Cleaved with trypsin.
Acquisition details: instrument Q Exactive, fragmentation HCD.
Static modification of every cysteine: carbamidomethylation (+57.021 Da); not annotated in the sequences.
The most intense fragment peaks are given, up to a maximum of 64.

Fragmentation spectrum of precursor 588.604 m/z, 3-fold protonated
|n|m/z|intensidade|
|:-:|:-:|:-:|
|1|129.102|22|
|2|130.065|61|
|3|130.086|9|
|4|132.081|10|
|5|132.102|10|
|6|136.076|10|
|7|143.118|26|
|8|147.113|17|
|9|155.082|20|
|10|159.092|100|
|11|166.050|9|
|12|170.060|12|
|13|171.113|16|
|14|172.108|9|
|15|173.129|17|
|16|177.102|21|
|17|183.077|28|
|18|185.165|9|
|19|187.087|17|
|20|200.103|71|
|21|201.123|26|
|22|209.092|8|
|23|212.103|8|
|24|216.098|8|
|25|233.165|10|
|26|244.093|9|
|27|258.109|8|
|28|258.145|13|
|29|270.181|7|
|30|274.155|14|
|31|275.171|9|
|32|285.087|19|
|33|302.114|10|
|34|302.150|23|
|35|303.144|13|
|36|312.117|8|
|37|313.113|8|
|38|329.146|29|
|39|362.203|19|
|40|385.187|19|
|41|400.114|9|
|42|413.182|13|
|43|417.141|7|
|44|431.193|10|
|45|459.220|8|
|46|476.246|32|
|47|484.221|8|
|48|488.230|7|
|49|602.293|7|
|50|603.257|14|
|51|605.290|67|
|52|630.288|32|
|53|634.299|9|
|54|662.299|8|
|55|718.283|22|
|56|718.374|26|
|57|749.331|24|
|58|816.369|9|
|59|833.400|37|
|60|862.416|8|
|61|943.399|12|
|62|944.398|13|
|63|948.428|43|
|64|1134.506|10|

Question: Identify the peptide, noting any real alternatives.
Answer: AQEPGFWDDIENSQK
Reliability: confident, 99%

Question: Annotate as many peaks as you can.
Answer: imm W 159.092 | b2+ 200.103 | y5+ 605.290 | y8+ 948.428 | y7+ 833.400 | b6+ 630.288 | y4+ 476.246 | b3+ 329.146 | b2-NH3+ 183.077 | y6+ 718.374 | int PGF 302.150 | int PGFWDD 718.283 | y1-H2O+ 129.102 | int PG 155.082 | y3+ 362.203 | y1+ 147.113 | int PGFWD 603.257 | y2-NH3+ 258.145 | y9+ 1134.506 | int WD 302.114 | int EPGF 431.193 | y1-NH3+ 130.086 | int EN 244.093 | y2+ 275.171 | a2+ 172.108 | b7+ 816.369 | int QE 258.109 | y4-NH3+ 459.220 | b3-NH3+ 312.117 | int SQ 216.098 | int WDD 417.141 | int PGFW 488.230 | a6+ 602.293

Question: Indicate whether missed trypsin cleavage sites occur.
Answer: None.

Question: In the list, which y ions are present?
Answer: y1, y2, y3, y4, y5, y6, y7, y8 and y9.

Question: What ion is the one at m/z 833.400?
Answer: The ion observed at m/z 833.400 is y7+. It represents the last 7 residues (DIENSQK), charge 1+.